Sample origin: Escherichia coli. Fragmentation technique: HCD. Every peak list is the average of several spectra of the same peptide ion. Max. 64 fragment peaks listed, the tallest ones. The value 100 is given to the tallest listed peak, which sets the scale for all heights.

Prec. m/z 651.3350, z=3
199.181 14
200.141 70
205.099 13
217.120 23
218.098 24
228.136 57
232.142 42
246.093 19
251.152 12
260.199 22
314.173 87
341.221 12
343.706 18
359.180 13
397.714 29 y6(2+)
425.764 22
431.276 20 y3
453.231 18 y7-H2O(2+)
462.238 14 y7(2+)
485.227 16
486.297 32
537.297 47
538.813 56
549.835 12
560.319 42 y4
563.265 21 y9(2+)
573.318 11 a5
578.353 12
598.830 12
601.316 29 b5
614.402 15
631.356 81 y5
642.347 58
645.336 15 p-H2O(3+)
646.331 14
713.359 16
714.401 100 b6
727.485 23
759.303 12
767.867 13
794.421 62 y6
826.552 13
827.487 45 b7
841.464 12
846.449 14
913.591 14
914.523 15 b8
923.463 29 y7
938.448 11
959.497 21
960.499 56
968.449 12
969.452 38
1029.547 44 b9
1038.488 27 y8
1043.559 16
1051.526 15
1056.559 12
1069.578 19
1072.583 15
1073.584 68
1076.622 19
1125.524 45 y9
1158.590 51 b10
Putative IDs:
1. AMRELLLSDEYAEQKR (99%)
PTMs: none | Molecular formula: C83H138N24O28S | Calculated mass: 1950.9833 Da | Protein: Negative modulator of initiation of replication (seqA, P0AFY8) | Residues: 71-86